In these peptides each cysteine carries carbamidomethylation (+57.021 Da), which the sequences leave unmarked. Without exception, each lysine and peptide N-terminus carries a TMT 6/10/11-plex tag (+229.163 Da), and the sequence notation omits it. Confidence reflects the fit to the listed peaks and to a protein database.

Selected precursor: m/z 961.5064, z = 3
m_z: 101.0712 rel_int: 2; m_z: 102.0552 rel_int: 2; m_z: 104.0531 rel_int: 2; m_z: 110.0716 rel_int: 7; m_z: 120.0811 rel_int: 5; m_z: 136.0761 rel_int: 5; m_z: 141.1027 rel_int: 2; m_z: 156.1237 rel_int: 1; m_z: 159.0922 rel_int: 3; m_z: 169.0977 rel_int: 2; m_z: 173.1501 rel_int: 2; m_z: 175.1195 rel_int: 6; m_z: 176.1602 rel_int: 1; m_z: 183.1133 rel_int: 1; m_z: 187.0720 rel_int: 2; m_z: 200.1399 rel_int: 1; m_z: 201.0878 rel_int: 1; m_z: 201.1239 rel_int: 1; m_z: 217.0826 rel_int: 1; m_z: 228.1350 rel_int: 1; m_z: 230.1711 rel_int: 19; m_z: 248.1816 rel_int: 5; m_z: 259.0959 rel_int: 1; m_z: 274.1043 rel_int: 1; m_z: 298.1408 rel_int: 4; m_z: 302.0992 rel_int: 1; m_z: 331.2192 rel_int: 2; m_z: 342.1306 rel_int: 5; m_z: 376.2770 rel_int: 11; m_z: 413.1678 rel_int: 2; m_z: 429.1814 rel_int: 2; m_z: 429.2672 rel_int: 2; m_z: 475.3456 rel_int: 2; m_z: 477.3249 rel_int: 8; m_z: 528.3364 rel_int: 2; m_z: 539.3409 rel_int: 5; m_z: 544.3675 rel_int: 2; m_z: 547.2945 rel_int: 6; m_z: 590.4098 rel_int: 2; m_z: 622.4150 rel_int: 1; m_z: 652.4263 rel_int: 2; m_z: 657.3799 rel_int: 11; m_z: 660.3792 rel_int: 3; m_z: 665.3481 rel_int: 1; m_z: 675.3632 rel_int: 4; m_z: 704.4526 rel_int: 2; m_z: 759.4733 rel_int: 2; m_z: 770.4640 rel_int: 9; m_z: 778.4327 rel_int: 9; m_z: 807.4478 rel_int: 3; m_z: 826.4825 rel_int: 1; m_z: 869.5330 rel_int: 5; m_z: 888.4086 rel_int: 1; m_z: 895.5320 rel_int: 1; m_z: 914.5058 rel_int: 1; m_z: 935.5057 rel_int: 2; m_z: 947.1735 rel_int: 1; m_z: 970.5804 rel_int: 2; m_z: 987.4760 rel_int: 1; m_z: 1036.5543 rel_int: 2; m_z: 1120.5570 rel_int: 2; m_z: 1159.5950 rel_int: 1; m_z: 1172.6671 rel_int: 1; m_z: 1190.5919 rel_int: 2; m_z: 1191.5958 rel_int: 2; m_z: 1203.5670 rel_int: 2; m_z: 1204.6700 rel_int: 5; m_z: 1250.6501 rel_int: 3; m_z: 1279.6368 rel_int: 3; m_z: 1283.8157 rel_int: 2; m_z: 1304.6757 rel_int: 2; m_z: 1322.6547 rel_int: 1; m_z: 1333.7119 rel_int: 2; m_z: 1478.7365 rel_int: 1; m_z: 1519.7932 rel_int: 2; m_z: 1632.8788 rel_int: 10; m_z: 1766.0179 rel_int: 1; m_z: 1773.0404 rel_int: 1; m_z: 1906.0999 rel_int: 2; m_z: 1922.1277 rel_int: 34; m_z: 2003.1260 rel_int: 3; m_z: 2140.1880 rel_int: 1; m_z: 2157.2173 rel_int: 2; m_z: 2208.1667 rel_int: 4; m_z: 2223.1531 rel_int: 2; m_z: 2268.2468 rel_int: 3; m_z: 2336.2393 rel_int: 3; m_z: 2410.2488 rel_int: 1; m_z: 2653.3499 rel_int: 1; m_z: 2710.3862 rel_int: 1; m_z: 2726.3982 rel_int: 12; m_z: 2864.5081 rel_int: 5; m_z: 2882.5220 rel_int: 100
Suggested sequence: TTDIFQTVDLWEGKDMAAVQR [0.99]
PTMs: only the fixed ones
Theoretical neutral mass: 2881.5050 Da
Mass error: -2.6 ppm
Matched intensity: 46%
Bonds covered: 13 of 20
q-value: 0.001
Organism: Homo sapiens
Precursor neutral mass: 2881.497 Da
Assigned peaks:
101.0712  immonium Q
102.0552  immonium E
104.0531  immonium M
120.0811  immonium F
159.0922  immonium W
175.1195  y1
230.1711  intact tag
331.2192  b1
547.2945  b3
660.3792  b4
675.3632  y6
807.4478  b5
935.5057  b6
1036.5543  b7
1204.6700  y9
1250.6501  b9
1333.7119  y10
1519.7932  y11
1632.8788  y12
2208.1667  b15
2223.1531  y17
2336.2393  y18
2410.2488  b17
2882.5220  parent

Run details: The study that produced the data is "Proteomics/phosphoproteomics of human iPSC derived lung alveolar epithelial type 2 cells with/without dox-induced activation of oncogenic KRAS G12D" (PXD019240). Derived from Homo sapiens. The enzyme used for digestion was trypsin. Acquisition was done on Q Exactive HF-X. Where isotope peaks gave a fragment's charge, it was converted to its singly charged m/z.